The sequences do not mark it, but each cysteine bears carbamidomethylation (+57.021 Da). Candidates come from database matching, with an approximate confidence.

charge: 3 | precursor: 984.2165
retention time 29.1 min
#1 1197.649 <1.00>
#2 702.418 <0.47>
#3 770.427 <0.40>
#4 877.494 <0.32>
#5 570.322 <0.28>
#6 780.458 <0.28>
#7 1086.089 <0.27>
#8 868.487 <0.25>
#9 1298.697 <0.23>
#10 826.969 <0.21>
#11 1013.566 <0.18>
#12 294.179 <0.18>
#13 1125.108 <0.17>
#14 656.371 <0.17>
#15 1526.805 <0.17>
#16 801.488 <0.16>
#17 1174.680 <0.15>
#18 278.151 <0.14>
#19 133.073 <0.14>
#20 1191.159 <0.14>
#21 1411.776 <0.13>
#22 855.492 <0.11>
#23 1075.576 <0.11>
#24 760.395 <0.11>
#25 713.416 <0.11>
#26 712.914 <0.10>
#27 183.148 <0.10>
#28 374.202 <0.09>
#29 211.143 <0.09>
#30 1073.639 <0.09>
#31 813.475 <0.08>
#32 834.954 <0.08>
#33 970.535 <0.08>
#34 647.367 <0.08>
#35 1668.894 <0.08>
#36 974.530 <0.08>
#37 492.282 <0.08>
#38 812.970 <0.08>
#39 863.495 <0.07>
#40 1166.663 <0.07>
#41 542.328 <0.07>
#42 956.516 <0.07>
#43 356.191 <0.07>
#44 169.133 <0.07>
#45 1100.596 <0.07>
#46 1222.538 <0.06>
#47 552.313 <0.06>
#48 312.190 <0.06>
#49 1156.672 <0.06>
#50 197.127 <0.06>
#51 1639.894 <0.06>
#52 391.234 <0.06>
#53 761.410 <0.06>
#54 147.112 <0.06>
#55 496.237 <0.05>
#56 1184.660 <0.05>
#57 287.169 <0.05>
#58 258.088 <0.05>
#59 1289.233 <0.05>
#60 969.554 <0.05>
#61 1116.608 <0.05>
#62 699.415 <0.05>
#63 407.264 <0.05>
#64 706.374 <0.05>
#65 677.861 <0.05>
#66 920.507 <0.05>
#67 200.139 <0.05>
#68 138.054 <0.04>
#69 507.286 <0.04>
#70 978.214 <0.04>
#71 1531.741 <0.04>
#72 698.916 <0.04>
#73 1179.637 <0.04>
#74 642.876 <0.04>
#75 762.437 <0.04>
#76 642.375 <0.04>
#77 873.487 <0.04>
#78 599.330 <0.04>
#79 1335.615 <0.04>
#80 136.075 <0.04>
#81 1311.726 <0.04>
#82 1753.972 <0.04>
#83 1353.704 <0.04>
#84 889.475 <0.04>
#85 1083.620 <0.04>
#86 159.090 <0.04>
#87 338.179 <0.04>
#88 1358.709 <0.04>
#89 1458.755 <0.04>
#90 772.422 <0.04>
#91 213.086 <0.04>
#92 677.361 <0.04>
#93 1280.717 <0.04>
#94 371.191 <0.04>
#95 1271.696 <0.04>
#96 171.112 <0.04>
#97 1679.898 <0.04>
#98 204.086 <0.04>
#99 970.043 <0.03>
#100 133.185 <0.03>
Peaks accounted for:
  147.11 y1 +K
  278.15 y2 +M
  391.23 y3 +I
  492.28 y4 +T
  702.42 y6 +PL
  801.49 y7 +V
  1013.57 y9 +PD
  507.29 y9²⁺
  1100.60 y10 +S
  1197.65 y11 +P
  599.33 y11²⁺
  1298.70 y12 +T
  1411.78 y13 +L
  1526.81 y14 +D
  1639.89 y15 +L
  1086.09 y20²⁺
  1191.16 y22²⁺ +PL
  200.14 b2 +KA
  287.17 b3 +S
  374.20 b4 +S
  570.32 b6 +PV
  780.46 b8 +PL
  1073.64 b11 +PPV
  1174.68 b12 +T
  1311.73 b13 +H
  656.37 b13²⁺
  712.91 b14²⁺ +L
  770.43 b15²⁺ +D
  826.97 b16²⁺ +L
  1753.97 b17 +T
  877.49 b17²⁺
  1075.58 b21²⁺
  1125.11 b22²⁺ +V
  294.18 y5-H2O²⁺
  1179.64 y11-H2O
  356.19 b4-H2O
  552.31 b6-H2O
  1156.67 b12-H2O
  647.37 b13-H2O²⁺
  868.49 b17-H2O²⁺
  1271.70 b25-H2O²⁺
  542.33 a6
  978.21 parent-H2O³⁺
  169.13 internal PV-CO
  183.15 internal PL-CO
  197.13 internal PV
  211.14 internal PL
  213.09 internal PD
  312.19 internal LTP
  338.18 internal VTH
  371.19 internal SSPV
  407.26 internal PVPL
  496.24 internal PSPDV
  713.42 b14²⁺ iso1
Likeliest peptide: KASSPVPLPPVTHLDLTPSPDVPLTIMK
Match confidence: 90%
Mods: none
Calculated mass: 2949.6249 Da
Precursor mass error: +0.9 ppm
Share of listed intensity explained: 75%
Bonds covered: 20 of 27
Protein match: Legumain (LGMN, Q99538)
Residues: 289-316
Protein's organism: Homo sapiens
Observed mass: 2949.628 Da

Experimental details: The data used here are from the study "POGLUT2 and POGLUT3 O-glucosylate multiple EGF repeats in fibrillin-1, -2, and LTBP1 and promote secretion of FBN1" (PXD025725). Organism(s): Homo sapiens. Sample conditions: strain: HEK293T; material: recombinant protein purified from conditioned medium; genotype: wild type; protein: LTBP1. Proteins were proteolysed with trypsin. Spectra were acquired by HCD fragmentation; the instrument was Q Exactive.